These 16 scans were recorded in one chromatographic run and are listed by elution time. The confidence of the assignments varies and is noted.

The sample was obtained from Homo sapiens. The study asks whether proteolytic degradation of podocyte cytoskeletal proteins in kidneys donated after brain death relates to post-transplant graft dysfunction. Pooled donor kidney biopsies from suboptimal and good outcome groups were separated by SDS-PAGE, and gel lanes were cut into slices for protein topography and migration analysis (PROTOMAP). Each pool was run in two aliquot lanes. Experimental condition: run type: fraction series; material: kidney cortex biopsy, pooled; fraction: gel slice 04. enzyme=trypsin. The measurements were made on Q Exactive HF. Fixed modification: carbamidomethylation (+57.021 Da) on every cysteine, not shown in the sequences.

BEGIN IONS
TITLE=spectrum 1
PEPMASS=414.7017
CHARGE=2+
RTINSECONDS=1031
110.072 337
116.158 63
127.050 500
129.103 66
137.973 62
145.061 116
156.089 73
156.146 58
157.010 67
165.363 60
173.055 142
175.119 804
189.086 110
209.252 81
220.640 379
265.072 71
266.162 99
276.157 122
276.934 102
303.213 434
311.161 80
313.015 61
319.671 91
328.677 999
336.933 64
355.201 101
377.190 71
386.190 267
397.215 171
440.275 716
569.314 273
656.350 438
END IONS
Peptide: GDSEHKR
Reliability: 99%
What each peak is:
110.072,immonium H
145.061,a2
173.055,b2
175.119,y1
266.162,internal HK
276.157,y4-H2O²⁺
303.213,y2
319.671,y5-H2O²⁺
328.677,y5²⁺
377.190,y6-H2O²⁺
386.190,y6²⁺
440.275,y3
569.314,y4
656.350,y5

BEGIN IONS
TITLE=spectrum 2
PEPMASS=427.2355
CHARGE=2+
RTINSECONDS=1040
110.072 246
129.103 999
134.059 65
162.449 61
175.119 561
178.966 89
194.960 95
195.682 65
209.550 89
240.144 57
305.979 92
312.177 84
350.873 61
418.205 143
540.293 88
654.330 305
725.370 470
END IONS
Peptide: KANVEHR
Reliability: 99%
What each peak is:
110.072,immonium H
175.119,y1
312.177,y2
540.293,y4
654.330,y5
725.370,y6

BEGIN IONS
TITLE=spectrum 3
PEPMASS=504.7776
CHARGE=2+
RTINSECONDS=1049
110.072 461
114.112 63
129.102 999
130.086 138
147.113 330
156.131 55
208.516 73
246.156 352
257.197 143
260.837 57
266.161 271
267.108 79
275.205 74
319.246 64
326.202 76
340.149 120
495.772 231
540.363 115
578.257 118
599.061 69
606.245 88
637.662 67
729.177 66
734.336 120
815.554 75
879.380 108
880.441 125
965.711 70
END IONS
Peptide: (-17.03)-QEVEHKKK
Reliability: 99%
What each peak is:
110.072,immonium H
129.102,y1-H2O
130.086,y1-NH3
147.113,y1
257.197,y2-H2O
275.205,y2
326.202,y5-H2O²⁺
340.149,b3
495.772,p-H2O²⁺
540.363,y4
578.257,a5
606.245,b5
734.336,b6

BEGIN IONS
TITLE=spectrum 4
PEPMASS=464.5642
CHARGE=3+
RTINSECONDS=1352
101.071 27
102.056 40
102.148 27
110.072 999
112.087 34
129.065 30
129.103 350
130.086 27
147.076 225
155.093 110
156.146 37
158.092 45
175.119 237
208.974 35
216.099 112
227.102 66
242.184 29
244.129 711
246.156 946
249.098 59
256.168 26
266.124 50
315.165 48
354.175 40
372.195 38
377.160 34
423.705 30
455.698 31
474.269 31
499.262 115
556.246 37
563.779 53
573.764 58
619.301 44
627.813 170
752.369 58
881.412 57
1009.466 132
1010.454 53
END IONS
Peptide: HQEHRTEIDAR
Reliability: 99%
What each peak is:
101.071,immonium Q
102.056,immonium E
110.072,immonium H
112.087,immonium R-NH3
158.092,y1-NH3
175.119,y1
246.156,y2
249.098,b2-NH3
266.124,b2
377.160,b3-H2O
474.269,y4
499.262,y8²⁺
563.779,y9²⁺
573.764,b9²⁺
619.301,y10-NH3²⁺
627.813,y10²⁺

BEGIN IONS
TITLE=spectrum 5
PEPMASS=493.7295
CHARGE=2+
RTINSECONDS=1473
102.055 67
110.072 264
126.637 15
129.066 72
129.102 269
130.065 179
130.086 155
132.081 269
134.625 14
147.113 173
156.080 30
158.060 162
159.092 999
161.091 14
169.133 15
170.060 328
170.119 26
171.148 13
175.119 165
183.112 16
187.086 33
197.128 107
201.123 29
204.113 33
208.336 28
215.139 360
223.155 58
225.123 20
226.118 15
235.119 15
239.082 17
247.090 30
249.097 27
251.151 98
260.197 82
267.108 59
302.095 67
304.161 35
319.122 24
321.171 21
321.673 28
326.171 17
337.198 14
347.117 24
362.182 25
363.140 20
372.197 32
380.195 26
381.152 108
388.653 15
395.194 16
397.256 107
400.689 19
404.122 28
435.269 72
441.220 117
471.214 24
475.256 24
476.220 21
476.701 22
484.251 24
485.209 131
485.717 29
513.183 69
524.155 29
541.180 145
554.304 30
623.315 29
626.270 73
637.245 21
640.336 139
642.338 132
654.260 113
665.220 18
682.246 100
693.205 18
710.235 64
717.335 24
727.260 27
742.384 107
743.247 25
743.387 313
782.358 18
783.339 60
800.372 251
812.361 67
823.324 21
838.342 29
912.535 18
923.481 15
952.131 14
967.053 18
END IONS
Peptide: WCNEHLK
Reliability: 99%
What each peak is:
102.055,immonium E
110.072,immonium H
129.102,y1-H2O
130.086,y1-NH3
147.113,y1
159.092,immonium W
260.197,y2
319.122,a2
347.117,b2
362.182,internal EHL-H2O
363.140,internal NEH-H2O
380.195,internal EHL
381.152,internal NEH
397.256,y3
400.689,y6²⁺
404.122,internal CNE
541.180,internal CNEH
623.315,y5-NH3
640.336,y5
710.235,b5-NH3
727.260,b5
782.358,y6-H2O
783.339,y6-NH3
800.372,y6
823.324,b6-NH3

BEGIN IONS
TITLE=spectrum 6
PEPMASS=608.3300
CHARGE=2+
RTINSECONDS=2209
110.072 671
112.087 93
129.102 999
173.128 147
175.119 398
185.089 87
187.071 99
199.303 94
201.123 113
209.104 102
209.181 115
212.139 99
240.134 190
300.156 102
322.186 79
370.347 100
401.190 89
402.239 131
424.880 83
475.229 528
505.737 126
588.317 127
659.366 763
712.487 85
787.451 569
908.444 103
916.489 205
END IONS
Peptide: ADLEKAWVQR
Reliability: 99%
What each peak is:
112.087,immonium R-NH3
175.119,y1
187.071,b2
300.156,b3
402.239,y3
588.317,y4
659.366,y5
787.451,y6
916.489,y7

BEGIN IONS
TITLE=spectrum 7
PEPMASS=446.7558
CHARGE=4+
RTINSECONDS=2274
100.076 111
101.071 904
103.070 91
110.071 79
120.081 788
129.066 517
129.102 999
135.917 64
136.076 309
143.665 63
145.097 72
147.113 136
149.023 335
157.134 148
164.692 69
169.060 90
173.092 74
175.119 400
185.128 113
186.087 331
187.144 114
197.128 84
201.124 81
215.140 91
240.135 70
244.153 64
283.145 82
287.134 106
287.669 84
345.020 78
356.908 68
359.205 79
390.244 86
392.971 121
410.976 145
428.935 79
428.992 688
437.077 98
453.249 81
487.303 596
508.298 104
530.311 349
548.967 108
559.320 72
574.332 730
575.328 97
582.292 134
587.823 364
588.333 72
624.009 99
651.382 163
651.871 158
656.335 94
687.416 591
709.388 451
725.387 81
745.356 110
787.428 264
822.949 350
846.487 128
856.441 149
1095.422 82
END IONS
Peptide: GAGGQGKLDVTILSPSRK
Reliability: 90%
What each peak is:
101.071,a2
129.066,b2
129.102,y1-H2O
147.113,y1
186.087,b3
244.153,y4²⁺
287.669,y5²⁺
390.244,y3
487.303,y4
574.332,y5
687.416,y6

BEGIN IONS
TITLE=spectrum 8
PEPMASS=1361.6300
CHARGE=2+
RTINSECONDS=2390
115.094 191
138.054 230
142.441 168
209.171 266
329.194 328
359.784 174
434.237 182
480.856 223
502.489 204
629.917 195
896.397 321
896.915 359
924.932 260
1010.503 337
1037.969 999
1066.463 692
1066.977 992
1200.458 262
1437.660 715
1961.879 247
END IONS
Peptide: unassigned

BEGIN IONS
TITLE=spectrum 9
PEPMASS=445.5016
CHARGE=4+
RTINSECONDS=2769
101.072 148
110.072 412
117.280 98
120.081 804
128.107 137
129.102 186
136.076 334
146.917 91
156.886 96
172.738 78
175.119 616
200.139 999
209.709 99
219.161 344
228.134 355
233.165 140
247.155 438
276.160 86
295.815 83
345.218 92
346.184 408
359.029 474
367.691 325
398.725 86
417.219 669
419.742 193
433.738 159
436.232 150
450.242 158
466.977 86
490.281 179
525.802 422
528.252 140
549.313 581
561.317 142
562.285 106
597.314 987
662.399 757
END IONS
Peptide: VSEKVSHVLAALQAGNR
Reliability: 90%
What each peak is:
101.072,immonium Q
110.072,immonium H
175.119,y1
346.184,y3
417.219,y4
433.738,b8²⁺
490.281,b9²⁺
525.802,b10²⁺
528.252,y5-NH3
561.317,b11²⁺

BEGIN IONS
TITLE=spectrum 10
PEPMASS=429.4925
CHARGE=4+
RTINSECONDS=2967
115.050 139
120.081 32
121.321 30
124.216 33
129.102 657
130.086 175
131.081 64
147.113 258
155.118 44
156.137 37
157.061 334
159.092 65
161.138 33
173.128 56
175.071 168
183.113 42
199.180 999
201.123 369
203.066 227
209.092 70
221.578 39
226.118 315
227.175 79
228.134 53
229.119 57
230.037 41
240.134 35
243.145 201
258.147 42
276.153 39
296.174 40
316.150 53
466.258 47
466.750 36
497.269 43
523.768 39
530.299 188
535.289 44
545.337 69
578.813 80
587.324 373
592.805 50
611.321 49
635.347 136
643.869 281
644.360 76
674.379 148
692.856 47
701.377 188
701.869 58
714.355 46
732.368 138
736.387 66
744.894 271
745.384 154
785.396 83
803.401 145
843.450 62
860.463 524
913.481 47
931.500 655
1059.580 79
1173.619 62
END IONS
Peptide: LISDINKAWERLEK
Reliability: 99%
What each peak is:
129.102,y1-H2O
130.086,y1-NH3
147.113,y1
159.092,immonium W
173.128,internal IS-CO
175.071,internal SD-CO
183.113,internal IS-H2O
199.180,a2
201.123,internal IS
203.066,internal SD
227.175,b2
228.134,internal IN
229.119,internal DI
243.145,internal NK
258.147,y2-H2O
276.153,y2
316.150,internal ISD
466.258,y7²⁺
530.299,y8²⁺
545.337,y4
578.813,y9-NH3²⁺
587.324,y9²⁺
635.347,y10-NH3²⁺
643.869,y10²⁺
674.379,y5
692.856,y11-NH3²⁺
701.377,y11²⁺
736.387,y12-NH3²⁺
744.894,y12²⁺
843.450,y6-NH3
860.463,y6
913.481,y7-H2O
931.500,y7
1059.580,y8
1173.619,y9

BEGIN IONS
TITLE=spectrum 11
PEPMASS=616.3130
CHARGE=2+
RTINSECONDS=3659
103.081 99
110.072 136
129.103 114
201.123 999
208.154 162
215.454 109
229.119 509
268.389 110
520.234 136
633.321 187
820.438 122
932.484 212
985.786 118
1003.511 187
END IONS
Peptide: DLADALLDTER
Reliability: 90%
What each peak is:
201.123,a2
229.119,b2
520.234,y4
633.321,y5
932.484,y8
1003.511,y9

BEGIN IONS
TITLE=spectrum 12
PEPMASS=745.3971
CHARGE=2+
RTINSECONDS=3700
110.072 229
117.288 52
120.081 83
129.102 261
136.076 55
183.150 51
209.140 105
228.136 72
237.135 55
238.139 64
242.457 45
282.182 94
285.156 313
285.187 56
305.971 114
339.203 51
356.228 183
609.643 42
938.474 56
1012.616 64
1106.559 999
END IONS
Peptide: GVAGVPAEFSIWTR
Reliability: 75%
What each peak is:
120.081,immonium F
129.102,a2
228.136,b3
285.156,b4
938.474,y7
1106.559,y9

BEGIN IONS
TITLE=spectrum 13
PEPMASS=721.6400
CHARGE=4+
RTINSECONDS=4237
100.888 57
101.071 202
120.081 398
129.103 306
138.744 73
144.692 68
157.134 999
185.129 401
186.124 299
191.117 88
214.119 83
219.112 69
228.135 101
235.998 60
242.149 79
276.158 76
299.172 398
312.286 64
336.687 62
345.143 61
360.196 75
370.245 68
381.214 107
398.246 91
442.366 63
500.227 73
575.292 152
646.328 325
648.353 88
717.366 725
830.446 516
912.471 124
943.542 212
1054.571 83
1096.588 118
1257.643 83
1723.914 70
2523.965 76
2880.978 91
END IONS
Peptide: AINVQEEKIAALQAFADQLIAAGHYAK
Reliability: 90%
What each peak is:
101.071,immonium Q
120.081,immonium F
129.103,y1-H2O
157.134,a2
185.129,b2
186.124,internal NV-CO
191.117,internal AF-CO
214.119,internal NV
219.112,internal AF
228.135,internal IN
242.149,internal LQ
299.172,b3
370.245,a4
381.214,y3
398.246,b4
575.292,y5
646.328,y6
717.366,y7
830.446,y8
912.471,b8
943.542,y9
1054.571,y10-NH3
1096.588,b10
1257.643,y12

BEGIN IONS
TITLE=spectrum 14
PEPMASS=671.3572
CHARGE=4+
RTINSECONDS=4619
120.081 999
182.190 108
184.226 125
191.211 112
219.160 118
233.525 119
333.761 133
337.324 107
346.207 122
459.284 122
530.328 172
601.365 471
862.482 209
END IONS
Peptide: EPHGWVVDLVNKFGELGGFAAIQAK
Reliability: 60%
What each peak is:
120.081,immonium F
346.207,y3
530.328,y5
601.365,y6
862.482,y9

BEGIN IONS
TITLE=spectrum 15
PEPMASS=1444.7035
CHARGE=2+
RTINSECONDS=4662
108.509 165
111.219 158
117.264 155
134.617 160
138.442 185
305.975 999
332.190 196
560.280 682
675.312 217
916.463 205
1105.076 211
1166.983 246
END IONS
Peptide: TTYFEIFTAGAGTGEVEVVIQDPMGQK
Reliability: 60%
What each peak is:
332.190,y3
560.280,y5
675.312,y6
916.463,y8

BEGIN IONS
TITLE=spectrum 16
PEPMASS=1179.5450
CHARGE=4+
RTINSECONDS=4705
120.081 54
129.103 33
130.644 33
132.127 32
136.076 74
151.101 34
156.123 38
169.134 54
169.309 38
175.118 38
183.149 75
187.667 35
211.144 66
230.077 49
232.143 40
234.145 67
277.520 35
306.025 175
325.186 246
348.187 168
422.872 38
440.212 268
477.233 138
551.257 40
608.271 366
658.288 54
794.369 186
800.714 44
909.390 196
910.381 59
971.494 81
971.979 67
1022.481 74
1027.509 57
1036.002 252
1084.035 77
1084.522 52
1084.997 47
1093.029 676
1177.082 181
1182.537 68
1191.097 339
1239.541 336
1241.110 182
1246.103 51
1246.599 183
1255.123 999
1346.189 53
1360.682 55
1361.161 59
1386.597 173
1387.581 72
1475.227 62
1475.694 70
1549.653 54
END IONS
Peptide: ECDNALRELETVRELLENPVQPINDMSYFGCLDSVMENSK
Reliability: 90%
What each peak is:
120.081,immonium F
129.103,y1-H2O
136.076,immonium Y
183.149,internal PI-CO
211.144,internal PI
230.077,internal DN
234.145,y2
325.186,internal PVQ
348.187,y3
440.212,internal ENPV
477.233,y4
551.257,b9²⁺
608.271,y5
658.288,internal PINDMS
794.369,y7
909.390,y8
971.494,b16²⁺
1022.481,y9
1027.509,b17-NH3²⁺
1036.002,b17²⁺
1084.035,b18-H2O²⁺
1084.522,b18-NH3²⁺
1093.029,b18²⁺
1191.097,b20²⁺
1239.541,y11
1246.103,b21-H2O²⁺
1246.599,b21-NH3²⁺
1255.123,b21²⁺
1386.597,y12
1549.653,y13